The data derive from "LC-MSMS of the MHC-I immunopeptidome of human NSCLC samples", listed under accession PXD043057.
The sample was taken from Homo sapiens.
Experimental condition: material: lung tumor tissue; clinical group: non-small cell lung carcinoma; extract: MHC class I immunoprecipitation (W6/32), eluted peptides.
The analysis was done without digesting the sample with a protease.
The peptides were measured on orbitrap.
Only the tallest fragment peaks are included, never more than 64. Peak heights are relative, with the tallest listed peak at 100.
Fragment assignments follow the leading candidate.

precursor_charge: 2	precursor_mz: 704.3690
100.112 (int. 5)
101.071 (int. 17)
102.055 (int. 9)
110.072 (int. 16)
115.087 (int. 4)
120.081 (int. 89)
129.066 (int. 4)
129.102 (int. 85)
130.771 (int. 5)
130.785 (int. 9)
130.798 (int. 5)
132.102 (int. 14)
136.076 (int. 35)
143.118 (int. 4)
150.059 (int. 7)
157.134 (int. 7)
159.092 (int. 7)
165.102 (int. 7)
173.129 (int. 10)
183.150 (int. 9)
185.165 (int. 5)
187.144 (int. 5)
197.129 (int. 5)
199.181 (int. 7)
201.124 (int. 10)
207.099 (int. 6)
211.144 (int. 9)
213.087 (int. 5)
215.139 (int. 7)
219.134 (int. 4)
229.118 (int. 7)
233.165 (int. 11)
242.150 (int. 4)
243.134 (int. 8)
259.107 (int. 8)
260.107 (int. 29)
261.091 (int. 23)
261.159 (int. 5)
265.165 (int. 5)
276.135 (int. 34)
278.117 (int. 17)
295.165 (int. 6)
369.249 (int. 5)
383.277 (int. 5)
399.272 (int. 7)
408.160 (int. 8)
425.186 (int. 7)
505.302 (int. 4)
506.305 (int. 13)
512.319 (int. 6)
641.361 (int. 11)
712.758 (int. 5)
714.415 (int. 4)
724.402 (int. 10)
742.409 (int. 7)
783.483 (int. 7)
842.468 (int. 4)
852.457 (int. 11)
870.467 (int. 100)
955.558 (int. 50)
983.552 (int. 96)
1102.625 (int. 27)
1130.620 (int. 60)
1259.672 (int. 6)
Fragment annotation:
- y(1), 150.059
- y(2), 278.117
- y(3), 425.186
- b(3), 383.277
- b(4), 512.319
- b(5), 641.361
- b(6), 742.409
- b(7), 870.467
- b(8), 983.552
- b(9), 1130.620
- y(2)-H2O, 260.107
- y(2)-NH3, 261.091
- y(3)-NH3, 408.160
- b(6)-H2O, 724.402
- b(7)-H2O, 852.457
- a(6), 714.415
- a(7), 842.468
- a(8), 955.558
- a(9), 1102.625
- int IE-CO, 215.139
- int IF-CO, 233.165
- int QI, 242.150
- int IE, 243.134
- int IF, 261.159
- int FQ, 276.135
- imm(Q), 101.071
- imm(E), 102.055
- imm(F), 120.081
ID: RLIEETQIFQM [0.99]
Molecular formula: C62H102N16O19S
Mass error: +0.5 ppm
Cleavages seen: 8 of 10
Protein match: Coiled-coil domain-containing protein 102B (CCDC102B, Q68D86)
Residues: 8-18
Taxon: Homo sapiens
Precursor neutral mass: 1406.723 Da
Stretches of unproven order: R1-I3